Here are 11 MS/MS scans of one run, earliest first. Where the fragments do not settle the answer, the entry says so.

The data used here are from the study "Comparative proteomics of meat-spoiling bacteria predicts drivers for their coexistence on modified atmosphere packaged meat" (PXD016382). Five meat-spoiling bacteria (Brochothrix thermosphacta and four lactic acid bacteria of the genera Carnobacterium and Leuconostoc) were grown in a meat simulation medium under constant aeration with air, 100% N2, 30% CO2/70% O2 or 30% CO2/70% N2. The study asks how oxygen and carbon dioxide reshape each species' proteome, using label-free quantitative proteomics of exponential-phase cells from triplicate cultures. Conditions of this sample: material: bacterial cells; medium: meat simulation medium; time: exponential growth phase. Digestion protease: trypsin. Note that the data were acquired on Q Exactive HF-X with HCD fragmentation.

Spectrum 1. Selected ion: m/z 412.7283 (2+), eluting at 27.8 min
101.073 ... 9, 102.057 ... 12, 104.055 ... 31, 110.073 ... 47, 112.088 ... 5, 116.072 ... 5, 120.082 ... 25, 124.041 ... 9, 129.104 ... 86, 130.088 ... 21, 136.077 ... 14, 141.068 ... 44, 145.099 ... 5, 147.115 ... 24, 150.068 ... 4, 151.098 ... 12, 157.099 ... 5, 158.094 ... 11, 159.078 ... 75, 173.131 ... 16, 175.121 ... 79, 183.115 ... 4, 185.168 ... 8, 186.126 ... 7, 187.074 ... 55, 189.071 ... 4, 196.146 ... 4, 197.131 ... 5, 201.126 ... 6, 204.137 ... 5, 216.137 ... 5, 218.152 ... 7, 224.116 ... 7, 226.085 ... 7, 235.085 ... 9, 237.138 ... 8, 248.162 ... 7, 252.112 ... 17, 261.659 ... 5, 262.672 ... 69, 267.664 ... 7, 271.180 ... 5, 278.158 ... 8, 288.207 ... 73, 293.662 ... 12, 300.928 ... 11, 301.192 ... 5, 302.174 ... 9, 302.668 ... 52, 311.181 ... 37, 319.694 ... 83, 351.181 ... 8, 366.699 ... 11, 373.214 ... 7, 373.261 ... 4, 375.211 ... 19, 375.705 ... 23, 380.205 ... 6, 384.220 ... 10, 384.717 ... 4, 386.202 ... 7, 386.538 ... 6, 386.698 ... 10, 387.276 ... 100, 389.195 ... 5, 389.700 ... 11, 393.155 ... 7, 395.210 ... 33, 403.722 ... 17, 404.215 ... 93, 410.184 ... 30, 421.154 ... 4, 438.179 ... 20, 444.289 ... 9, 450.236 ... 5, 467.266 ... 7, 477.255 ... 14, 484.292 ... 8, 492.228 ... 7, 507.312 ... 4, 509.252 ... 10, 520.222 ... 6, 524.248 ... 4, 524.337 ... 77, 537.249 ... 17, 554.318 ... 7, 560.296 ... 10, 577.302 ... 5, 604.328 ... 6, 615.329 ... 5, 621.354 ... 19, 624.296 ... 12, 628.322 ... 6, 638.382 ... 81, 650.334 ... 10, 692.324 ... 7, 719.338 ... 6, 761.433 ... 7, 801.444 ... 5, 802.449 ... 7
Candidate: GENHVLR (high, 95%)
Marked peaks:
102.057	Imm-E
110.073	Imm-H
112.088	Imm-R-NH3
158.094	y1-NH3
159.078	a2
175.121	y1
187.074	b2
224.116	internal-NH-CO
237.138	internal-HV
252.112	internal-NH
262.672	y4^2
271.180	y2-NH3
288.207	y2
311.181	y5-NH3^2
319.694	y5^2
351.181	internal-NHV
375.211	y6-H2O^2
375.705	y6-NH3^2
384.220	y6^2
387.276	y3
403.722	precursor-H2O^2
404.215	precursor-NH3^2
410.184	a4
421.154	b4-NH3
438.179	b4
507.312	y4-NH3
509.252	a5
520.222	b5-NH3
524.337	y4
537.249	b5
621.354	y5-NH3
638.382	y5
650.334	b6

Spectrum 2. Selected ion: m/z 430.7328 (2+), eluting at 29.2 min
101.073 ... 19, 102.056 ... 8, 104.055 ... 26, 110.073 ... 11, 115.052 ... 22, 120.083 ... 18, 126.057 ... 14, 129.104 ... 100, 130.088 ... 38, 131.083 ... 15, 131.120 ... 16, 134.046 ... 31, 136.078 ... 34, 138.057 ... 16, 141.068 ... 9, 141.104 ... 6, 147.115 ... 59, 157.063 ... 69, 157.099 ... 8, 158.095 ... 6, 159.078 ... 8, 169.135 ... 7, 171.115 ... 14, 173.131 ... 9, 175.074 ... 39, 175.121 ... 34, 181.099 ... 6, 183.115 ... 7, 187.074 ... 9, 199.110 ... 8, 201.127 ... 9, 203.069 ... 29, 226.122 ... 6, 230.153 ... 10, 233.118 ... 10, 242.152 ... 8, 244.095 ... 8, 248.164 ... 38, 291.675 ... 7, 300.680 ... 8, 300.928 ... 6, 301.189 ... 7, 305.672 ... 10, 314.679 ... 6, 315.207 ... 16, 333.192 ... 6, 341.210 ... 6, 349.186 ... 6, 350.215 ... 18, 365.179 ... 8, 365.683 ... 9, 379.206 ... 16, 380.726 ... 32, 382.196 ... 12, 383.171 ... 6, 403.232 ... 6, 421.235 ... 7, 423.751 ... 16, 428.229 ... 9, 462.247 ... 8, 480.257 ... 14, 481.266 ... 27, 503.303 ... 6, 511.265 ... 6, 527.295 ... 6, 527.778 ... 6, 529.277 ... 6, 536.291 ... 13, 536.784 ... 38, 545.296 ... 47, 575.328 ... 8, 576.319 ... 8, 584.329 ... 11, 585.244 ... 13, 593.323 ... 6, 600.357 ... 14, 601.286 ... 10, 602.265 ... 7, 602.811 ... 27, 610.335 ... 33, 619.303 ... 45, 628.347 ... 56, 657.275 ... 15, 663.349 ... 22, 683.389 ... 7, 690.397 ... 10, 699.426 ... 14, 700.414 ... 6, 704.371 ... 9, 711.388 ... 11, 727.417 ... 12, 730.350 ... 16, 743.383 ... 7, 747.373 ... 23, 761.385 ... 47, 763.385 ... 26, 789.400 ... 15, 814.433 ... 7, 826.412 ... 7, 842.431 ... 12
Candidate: VGDRVTVD (very high, 98%)
Organism: Leuconostoc gelidum
Marked peaks:
129.104	a2
134.046	y1
157.099	b2
233.118	y2
305.672	b6-H2O^2
314.679	b6^2
428.229	b4
527.295	b5
600.357	a6
610.335	b6-H2O
628.347	b6
699.426	a7
704.371	y6
727.417	b7
743.383	y7-H2O
761.385	y7

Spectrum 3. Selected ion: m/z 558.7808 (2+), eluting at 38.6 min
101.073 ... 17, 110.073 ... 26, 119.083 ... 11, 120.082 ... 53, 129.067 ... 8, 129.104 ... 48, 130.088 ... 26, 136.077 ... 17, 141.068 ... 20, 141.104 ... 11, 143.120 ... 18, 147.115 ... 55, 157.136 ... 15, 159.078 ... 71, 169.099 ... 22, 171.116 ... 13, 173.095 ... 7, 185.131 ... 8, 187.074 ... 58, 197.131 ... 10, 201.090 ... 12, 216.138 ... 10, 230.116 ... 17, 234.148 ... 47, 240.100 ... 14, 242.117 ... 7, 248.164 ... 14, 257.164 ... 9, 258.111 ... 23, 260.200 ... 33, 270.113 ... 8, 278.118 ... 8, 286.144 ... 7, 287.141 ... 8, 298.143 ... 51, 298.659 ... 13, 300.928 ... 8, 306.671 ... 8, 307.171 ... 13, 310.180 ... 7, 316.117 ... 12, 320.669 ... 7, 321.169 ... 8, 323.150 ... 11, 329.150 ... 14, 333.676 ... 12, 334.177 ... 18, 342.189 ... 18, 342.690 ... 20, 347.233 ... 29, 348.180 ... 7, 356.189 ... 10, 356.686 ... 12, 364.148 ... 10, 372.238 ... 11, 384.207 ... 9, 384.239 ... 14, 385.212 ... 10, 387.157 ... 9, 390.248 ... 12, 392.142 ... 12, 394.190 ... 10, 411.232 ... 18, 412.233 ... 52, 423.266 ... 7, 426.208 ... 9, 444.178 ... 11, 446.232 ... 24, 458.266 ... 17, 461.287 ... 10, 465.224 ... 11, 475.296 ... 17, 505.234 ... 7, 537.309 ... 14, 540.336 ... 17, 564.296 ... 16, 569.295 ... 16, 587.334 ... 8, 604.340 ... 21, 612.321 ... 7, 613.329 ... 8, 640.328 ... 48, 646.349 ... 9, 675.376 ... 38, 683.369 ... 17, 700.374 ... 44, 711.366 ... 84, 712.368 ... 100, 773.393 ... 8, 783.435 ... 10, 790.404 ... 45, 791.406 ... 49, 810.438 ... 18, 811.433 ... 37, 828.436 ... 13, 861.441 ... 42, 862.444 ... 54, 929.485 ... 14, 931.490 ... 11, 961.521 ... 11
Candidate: DATQYNYLK at M+1 (very high, 99%)
Marked peaks:
101.073	Imm-Q
129.104	y1-H2O
130.088	y1-NH3
136.077	Imm-Y
147.115	y1
159.078	a2
187.074	b2
260.200	y2
270.113	b3-H2O
423.266	y3
537.309	y4
700.374	y5
828.436	y6
929.485	y7

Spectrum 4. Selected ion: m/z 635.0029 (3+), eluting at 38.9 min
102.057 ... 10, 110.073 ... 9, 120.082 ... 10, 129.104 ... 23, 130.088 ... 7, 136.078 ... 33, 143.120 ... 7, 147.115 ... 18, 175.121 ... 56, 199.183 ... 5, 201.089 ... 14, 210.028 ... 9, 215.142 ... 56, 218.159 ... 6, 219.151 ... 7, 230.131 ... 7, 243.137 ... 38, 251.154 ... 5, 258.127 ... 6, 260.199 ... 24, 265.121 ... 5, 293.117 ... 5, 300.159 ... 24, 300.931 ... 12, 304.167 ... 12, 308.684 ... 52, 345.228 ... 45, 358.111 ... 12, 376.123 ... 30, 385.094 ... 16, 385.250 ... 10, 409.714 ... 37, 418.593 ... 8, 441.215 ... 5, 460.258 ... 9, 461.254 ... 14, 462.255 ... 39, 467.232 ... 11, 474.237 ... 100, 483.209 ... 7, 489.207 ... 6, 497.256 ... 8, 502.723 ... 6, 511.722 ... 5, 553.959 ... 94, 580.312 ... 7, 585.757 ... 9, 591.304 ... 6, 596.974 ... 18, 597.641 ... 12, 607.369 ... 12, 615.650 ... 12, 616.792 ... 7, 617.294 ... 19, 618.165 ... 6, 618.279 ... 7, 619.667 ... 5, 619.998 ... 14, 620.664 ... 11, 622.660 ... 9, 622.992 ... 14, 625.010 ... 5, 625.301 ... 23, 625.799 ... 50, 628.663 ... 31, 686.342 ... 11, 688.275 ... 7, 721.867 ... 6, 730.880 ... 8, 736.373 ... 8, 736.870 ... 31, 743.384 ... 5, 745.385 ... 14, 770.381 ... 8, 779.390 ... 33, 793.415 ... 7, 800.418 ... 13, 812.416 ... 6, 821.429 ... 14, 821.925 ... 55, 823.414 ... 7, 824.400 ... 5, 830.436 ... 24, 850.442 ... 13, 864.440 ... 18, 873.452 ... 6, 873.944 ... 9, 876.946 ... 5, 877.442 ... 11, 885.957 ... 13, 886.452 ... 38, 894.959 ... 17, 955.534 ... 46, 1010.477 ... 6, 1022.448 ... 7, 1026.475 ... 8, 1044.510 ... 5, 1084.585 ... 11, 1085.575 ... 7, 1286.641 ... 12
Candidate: IEGITGIRDESDRDGLR at M+1 (very high, 99%)
Marked peaks:
102.057	Imm-E
175.121	y1
215.142	a2
243.137	b2
300.159	b3
308.684	y5^2
345.228	y3
385.250	internal-ITGI
409.714	y7^2
460.258	y4
474.237	y8^2
553.959	y15^3
596.974	y16^3
628.663	precursor-H2O^3
686.342	y12-NH3^2
721.867	b13^2
736.373	y13-H2O^2
736.870	y13-NH3^2
745.385	y13^2
770.381	b14-H2O^2
779.390	b14^2
793.415	y14-NH3^2
800.418	y7-H2O
821.429	y15-H2O^2
821.925	y15-NH3^2
830.436	y15^2
864.440	b16^2
885.957	y16-H2O^2
886.452	y16-NH3^2
894.959	y16^2
955.534	b9
1084.585	b10
1286.641	b12

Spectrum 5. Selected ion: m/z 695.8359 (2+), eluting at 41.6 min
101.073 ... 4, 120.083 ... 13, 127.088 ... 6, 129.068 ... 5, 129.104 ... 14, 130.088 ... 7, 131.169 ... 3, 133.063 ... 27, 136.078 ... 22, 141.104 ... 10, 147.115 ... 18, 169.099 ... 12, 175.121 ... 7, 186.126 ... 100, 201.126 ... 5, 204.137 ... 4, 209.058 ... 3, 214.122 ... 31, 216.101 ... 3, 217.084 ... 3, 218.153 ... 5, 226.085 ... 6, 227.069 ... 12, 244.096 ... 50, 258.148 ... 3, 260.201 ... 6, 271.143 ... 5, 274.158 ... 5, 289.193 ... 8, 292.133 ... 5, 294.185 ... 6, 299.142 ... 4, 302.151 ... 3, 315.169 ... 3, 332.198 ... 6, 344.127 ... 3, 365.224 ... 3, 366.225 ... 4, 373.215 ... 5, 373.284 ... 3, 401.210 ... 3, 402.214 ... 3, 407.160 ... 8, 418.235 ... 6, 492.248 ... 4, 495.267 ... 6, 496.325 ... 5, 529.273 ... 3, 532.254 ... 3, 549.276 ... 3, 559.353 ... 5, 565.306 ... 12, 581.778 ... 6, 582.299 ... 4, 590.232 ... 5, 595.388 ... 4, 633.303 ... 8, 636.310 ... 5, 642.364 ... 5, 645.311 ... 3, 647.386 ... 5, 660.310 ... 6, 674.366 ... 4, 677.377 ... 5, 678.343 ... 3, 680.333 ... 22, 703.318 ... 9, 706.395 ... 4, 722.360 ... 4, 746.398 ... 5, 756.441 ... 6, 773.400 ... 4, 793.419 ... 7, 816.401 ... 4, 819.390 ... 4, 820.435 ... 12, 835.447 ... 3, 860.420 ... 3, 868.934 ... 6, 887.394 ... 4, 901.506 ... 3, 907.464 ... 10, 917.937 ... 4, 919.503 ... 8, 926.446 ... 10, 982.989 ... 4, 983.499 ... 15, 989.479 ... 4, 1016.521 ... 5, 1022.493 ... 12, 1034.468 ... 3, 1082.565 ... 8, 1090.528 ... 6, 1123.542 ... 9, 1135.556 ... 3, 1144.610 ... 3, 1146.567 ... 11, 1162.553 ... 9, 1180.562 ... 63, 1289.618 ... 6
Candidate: DQYYNM(+15.99)GEILK at M+1 (very high, 99%)
Marked peaks:
101.073	Imm-Q
129.104	y1-H2O
130.088	y1-NH3
136.078	Imm-Y
147.115	y1
216.101	a2
226.085	b2-H2O
227.069	b2-NH3
244.096	b2
260.201	y2
373.284	y3
407.160	b3
559.353	y5
706.395	y6
756.441	y7-CH4SO
820.435	y7
919.503	y8-CH4SO
983.499	y8
1082.565	y9-CH4SO
1146.567	y9

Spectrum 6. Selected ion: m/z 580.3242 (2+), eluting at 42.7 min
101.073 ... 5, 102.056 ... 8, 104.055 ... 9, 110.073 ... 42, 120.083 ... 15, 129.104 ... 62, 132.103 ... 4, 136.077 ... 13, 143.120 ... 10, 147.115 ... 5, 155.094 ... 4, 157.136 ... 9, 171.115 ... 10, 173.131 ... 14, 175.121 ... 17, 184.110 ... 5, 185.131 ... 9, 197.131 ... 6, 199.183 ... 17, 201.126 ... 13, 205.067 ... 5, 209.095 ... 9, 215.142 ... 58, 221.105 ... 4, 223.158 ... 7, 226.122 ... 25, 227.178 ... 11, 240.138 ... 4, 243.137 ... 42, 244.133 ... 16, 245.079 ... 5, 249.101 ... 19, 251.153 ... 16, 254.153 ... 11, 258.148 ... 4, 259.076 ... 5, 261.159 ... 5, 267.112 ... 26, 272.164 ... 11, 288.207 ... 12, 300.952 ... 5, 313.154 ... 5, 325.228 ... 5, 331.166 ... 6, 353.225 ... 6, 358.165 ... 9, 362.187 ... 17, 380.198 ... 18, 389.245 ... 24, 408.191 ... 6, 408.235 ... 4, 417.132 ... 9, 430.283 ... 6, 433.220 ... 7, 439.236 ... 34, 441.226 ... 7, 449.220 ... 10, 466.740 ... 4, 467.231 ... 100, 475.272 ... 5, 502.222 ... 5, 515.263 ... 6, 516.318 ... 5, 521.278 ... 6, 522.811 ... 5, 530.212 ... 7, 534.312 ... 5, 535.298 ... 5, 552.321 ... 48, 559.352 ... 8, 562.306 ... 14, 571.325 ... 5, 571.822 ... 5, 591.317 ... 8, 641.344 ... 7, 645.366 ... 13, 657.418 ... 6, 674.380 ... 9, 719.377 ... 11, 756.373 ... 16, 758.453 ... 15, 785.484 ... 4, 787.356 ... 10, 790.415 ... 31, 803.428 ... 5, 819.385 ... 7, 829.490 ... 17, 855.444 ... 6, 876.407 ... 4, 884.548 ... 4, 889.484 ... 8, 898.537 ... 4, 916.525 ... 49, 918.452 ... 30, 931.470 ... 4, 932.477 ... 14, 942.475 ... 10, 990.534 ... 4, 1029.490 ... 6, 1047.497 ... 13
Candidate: DKSALEEIVR (high, 90%)
Marked peaks:
102.056	Imm-E
175.121	y1
226.122	b2-H2O
244.133	b2
258.148	b5^2
313.154	b3-H2O
331.166	b3
516.318	y4
522.811	y9^2
571.325	precursor-H2O^2
571.822	precursor-H2O^2+i
645.366	y5
758.453	y6
829.490	y7
916.525	y8

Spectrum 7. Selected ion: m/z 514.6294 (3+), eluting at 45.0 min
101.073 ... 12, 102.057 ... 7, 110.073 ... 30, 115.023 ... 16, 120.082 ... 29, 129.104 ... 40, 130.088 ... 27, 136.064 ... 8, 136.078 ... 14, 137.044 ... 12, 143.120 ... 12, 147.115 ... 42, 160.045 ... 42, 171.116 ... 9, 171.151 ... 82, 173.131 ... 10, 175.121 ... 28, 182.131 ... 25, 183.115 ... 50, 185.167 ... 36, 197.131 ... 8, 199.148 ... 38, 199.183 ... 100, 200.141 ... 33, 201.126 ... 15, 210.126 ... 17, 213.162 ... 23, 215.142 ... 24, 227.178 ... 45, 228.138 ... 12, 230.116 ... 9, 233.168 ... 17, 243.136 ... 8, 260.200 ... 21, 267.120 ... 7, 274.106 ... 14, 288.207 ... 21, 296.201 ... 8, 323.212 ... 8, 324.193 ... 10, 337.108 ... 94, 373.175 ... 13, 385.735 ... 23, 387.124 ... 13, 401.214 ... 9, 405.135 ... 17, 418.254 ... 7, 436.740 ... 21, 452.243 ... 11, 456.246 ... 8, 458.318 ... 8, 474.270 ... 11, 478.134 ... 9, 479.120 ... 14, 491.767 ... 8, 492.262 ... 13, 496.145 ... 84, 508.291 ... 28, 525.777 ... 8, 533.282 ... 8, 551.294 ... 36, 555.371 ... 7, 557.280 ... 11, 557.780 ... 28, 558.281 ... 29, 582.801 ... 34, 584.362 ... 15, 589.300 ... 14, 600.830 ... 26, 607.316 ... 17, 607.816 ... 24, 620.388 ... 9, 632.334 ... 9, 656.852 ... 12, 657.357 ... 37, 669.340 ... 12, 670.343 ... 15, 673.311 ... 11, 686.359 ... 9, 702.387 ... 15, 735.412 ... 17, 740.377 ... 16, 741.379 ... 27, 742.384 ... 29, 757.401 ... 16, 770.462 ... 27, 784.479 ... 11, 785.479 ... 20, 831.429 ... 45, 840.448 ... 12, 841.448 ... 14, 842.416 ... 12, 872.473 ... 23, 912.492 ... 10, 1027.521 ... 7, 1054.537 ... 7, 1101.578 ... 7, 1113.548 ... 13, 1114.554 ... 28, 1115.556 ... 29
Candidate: QVIVTQHDFNVLK at M+1 (very high, 99%)
Organism: Leuconostoc gelidum
Marked peaks:
101.073	a1
110.073	Imm-H
120.082	Imm-F
129.104	y1-H2O
130.088	y1-NH3
147.115	y1
200.141	a2
210.126	b2-H2O
228.138	b2
260.200	y2
323.212	b3-H2O
324.193	b3-NH3
436.740	y7^2
452.243	b8-H2O^2
491.767	y8-H2O^2
492.262	y8-NH3^2
508.291	precursor-H2O^3
525.777	b9-H2O^2
551.294	y9^2
582.801	b10-H2O^2
600.830	y10^2
620.388	y5
632.334	b11-H2O^2
735.412	y6
872.473	y7
1101.578	y9

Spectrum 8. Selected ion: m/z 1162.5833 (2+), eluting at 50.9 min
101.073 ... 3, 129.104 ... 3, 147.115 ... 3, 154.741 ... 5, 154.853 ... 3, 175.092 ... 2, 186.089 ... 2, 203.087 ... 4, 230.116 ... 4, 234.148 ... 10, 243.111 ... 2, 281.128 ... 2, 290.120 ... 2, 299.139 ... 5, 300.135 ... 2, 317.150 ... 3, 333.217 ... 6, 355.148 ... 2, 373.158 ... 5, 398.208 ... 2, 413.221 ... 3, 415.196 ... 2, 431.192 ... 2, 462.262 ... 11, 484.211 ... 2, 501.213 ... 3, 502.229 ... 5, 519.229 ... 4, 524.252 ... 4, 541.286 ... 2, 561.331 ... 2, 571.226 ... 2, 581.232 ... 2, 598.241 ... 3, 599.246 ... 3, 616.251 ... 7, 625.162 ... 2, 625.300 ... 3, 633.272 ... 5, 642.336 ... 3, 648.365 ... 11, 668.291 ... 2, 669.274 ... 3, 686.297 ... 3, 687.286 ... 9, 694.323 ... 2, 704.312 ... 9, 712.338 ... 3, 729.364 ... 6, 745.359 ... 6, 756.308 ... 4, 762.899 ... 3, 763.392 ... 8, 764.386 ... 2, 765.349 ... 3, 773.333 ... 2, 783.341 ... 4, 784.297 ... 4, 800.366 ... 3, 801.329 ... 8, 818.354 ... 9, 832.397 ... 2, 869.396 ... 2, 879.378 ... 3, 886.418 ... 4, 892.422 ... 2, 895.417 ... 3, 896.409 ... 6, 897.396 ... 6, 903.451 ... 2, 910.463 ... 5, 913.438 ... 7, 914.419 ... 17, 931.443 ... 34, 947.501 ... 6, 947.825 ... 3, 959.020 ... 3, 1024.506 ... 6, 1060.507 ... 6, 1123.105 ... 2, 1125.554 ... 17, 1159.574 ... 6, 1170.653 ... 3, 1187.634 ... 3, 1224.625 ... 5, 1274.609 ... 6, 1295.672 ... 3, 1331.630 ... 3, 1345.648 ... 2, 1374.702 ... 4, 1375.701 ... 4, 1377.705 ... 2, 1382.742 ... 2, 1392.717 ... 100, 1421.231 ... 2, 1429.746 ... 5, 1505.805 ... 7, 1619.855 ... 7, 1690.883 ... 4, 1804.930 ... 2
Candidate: AMSTQNANIPAVTNFDSVEVSK at M+1 (very high, 99%)
Organism: Leuconostoc gelidum
Marked peaks:
101.073	Imm-Q
129.104	y1-H2O
147.115	y1
175.092	a2
186.089	internal-NA
203.087	b2
230.116	internal-TQ
234.148	y2
243.111	internal-QN
290.120	b3
299.139	internal-STQ-H2O
300.135	internal-NAN
317.150	internal-STQ
333.217	y3
373.158	b4-H2O
413.221	internal-NANI
415.196	internal-TQNA
431.192	internal-STQN
462.262	y4
501.213	b5-H2O
519.229	b5
561.331	y5
616.251	b6-NH3
633.272	b6
648.365	y6
686.297	b7-H2O
687.286	b7-NH3
704.312	b7
763.392	y7
801.329	b8-NH3
818.354	b8
903.451	a9
910.463	y8
913.438	b9-H2O
914.419	b9-NH3
931.443	b9
1024.506	y9
1125.554	y10
1224.625	y11
1295.672	y12
1374.702	y13-H2O
1375.701	y13-NH3
1392.717	y13
1505.805	y14
1619.855	y15
1690.883	y16
1804.930	y17

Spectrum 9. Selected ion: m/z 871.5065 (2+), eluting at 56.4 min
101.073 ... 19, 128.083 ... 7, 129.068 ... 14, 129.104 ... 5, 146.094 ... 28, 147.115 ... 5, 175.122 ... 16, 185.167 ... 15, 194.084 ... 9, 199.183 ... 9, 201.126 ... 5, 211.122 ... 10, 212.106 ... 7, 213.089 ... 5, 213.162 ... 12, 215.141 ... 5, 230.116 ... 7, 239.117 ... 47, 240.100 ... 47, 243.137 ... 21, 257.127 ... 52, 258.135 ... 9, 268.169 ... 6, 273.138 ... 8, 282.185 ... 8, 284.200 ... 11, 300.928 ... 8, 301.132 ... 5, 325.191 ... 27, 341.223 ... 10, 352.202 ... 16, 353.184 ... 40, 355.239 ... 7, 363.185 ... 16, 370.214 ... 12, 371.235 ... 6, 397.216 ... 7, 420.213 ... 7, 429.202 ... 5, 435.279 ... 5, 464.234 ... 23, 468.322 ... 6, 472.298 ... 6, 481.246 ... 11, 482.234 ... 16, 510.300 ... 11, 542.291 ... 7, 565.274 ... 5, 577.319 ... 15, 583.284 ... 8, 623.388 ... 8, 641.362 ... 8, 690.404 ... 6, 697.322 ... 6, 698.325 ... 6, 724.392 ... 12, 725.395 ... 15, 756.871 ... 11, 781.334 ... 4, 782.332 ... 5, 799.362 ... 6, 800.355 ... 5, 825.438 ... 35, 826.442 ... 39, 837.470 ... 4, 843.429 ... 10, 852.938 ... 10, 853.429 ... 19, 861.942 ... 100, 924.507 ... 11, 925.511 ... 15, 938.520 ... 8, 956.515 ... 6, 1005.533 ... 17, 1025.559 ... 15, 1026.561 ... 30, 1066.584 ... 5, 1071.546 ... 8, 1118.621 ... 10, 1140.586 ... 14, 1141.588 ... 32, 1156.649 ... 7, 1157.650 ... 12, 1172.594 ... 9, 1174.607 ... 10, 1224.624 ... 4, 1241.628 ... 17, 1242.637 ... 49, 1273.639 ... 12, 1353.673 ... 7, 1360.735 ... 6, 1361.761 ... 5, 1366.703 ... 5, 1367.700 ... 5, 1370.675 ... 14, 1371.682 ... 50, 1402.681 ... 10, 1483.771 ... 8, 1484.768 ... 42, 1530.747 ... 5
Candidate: LPAVEILGTTNVIASDK at M+1 (low, 55%)
Marked peaks:
129.104	y1-H2O
147.115	y1
282.185	b3
420.213	y4
510.300	b5
623.388	b6
1005.533	y10
1118.621	y11
1360.735	y13

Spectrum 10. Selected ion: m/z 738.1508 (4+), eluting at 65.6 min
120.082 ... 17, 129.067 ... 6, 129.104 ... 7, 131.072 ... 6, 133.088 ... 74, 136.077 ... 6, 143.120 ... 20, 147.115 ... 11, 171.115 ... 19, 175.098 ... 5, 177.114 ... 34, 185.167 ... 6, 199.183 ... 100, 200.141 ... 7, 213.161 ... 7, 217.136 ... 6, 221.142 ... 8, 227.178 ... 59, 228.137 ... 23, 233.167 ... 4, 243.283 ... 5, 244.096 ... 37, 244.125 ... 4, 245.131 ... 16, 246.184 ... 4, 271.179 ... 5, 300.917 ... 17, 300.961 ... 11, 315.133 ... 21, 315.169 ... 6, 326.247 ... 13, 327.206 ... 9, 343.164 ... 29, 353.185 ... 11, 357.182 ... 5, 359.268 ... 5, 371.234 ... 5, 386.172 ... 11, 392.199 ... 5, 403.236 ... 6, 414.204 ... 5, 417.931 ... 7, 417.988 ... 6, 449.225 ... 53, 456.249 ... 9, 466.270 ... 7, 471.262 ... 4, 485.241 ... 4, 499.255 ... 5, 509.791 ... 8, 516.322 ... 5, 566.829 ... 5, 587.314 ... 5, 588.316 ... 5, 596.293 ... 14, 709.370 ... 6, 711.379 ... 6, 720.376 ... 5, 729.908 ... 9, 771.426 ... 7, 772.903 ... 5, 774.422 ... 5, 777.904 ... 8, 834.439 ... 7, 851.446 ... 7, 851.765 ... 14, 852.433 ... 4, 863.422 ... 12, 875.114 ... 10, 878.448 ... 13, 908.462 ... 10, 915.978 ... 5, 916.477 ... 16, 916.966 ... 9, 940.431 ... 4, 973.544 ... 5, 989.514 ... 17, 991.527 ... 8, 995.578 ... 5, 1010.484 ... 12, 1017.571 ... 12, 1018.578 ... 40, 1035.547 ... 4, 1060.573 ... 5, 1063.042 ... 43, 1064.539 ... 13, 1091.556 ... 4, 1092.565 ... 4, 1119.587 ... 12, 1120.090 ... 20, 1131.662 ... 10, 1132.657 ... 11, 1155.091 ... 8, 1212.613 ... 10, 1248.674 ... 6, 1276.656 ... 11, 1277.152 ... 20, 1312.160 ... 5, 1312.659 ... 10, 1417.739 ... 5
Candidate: LIVAGADAIFFYLHDELNKETNDIVK at M+1 (very high, 99%)
Marked peaks:
120.082	Imm-F
129.104	y1-H2O
136.077	Imm-Y
147.115	y1
199.183	a2
227.178	b2
228.137	internal-VAG
244.096	internal-GAD
246.184	y2
315.133	internal-AGAD
326.247	b3
343.164	internal-NDI
357.182	internal-ELN
359.268	y3
709.370	y12^2
777.904	y13^2
834.439	y14^2
851.446	y22^3
875.114	y23^3
915.978	y15^2
916.477	y15^2+i
989.514	y16^2
1060.573	y9
1063.042	y17^2
1119.587	y18^2
1120.090	y18^2+i
1155.091	y19^2
1212.613	y20^2
1276.656	y22^2
1277.152	y22^2+i
1312.160	y23^2
1312.659	y23^2+i
1417.739	y12

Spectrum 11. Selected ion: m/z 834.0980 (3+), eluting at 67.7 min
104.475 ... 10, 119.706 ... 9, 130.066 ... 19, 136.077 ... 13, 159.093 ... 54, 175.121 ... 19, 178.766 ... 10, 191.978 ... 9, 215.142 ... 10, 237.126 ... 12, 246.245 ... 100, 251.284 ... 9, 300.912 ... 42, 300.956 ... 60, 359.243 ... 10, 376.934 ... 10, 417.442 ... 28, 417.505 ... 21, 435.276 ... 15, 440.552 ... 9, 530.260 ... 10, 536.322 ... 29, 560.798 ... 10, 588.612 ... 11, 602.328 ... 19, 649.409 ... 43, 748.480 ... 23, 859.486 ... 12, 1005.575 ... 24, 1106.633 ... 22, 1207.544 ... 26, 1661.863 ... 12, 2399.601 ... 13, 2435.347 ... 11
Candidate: YTHQLYDDLGWTEQVLTFLR at M+2 (high, 85%)
Marked peaks:
136.077	Imm-Y
159.093	Imm-W
175.121	y1
237.126	a2
435.276	y3
536.322	y4
649.409	y5
748.480	y6
1005.575	y8
1106.633	y9